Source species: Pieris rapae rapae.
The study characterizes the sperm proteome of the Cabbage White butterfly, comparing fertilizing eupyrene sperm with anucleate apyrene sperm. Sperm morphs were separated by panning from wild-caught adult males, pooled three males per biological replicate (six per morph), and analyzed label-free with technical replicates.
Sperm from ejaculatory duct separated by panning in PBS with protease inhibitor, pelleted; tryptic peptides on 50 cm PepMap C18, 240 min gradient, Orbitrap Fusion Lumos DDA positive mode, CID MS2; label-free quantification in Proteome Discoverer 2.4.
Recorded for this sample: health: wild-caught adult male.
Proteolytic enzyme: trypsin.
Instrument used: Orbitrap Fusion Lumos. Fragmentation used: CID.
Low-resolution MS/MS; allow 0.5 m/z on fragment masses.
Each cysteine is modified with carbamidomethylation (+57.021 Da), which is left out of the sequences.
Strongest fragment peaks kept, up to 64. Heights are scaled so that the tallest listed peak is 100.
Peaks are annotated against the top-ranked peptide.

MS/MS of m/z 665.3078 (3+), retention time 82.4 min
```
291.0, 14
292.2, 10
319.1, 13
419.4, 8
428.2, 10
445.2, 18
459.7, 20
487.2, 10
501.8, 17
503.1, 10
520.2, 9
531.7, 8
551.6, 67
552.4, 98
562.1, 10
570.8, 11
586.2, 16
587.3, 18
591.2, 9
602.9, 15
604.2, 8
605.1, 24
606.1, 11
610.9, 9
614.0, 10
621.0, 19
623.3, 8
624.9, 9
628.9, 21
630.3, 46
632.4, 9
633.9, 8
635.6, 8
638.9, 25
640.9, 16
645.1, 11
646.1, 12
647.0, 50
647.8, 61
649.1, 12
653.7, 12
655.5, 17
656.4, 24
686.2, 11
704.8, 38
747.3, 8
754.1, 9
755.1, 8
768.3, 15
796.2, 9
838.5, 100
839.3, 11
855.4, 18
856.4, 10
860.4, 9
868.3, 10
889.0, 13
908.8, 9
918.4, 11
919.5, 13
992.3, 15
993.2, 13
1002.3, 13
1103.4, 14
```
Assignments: 445.2 is y5; 768.3 is y7; 855.4 is y8; 1002.3 is y9; 501.8 is y9²⁺; 647.8 is y11²⁺; 704.8 is y12²⁺; 838.5 is y15²⁺; 319.1 is b4; 487.2 is b6; 586.2 is b7; 614.0 is b12²⁺; 860.4 is b16²⁺; 889.0 is b17²⁺; 291.0 is a4; 428.2 is y5-NH3 or y8²⁺; 856.4 is y8 M+1
ID: GGGFPAVNYEFSYCGIGAK (high, 99%)
Modifications: only the fixed ones
Chemical formula: C91H128N22O27S
Precursor neutral mass: 1992.902 Da
Order not shown by the fragments: G1-F4, P5-A6, Y9-E10, Y13-C14, G15-I16, A18-K19